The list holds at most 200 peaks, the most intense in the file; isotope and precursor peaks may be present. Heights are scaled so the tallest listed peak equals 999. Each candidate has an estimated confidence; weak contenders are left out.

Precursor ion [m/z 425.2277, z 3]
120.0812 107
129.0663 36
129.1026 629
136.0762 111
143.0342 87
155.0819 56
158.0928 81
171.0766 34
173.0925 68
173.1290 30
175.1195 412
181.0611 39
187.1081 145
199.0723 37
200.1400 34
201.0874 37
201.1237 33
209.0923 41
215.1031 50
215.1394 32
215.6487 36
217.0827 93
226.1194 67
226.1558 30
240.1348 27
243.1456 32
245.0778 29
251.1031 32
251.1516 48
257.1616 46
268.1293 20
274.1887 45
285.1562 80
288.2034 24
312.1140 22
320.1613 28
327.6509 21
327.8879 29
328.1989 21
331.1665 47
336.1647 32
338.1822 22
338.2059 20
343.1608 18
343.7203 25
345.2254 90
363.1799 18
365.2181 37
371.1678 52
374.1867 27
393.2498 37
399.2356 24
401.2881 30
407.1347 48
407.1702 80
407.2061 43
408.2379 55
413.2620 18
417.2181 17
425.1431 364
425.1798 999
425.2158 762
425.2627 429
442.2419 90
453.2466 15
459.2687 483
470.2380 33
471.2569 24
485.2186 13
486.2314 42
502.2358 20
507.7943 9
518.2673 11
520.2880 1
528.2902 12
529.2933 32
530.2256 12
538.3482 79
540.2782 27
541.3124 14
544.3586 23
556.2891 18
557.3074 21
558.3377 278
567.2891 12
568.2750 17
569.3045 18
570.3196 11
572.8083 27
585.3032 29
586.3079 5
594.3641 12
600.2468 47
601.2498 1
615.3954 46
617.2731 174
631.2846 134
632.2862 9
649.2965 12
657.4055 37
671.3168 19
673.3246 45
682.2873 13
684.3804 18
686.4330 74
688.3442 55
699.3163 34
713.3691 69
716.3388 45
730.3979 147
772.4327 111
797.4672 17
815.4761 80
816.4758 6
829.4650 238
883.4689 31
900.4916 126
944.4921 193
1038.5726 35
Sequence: MNKQDVVNAVR
Certainty: very strong
Modifications: none
Formula: C52H92N18O17S
Calculated monoisotopic mass: 1272.6609 Da
Precursor error: +0.3 ppm
Source protein: Collagen alpha-3(VI) chain (COL6A3, P12111)
Species: Homo sapiens
Observed mass: 1272.661 Da
Stretches of unproven order: M1-K3
Ions assigned: y1 at 175.1195, y2 at 274.1887, y3 at 345.2254, y4 at 459.2687, y5 at 558.3377, y6 at 657.4055, y7 at 772.4327, y8 at 900.4916, b3 at 374.1867, b5 at 617.2731, b6 at 716.3388, y1-NH3 at 158.0928, y2-NH3 at 257.1616, y3-NH3 at 328.1989, y4-NH3 at 442.2419, y5-NH3 at 541.3124, y8-NH3 at 883.4689, b4-NH3 at 485.2186, b5-NH3 at 600.2468, b6-NH3 at 699.3163, a6 at 688.3442, internal-VNA at 285.1562, internal-QDV at 343.1608, internal-KQDV at 471.2569, internal-NKQD at 486.2314, b5-NH3 13C at 601.2498

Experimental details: Organism(s): Homo sapiens. Sample details: material: lung tumor tissue; clinical group: non-small cell lung carcinoma; extract: MHC class I immunoprecipitation (W6/32), eluted peptides. No protease was used to prepare these peptides. MS instrument: orbitrap.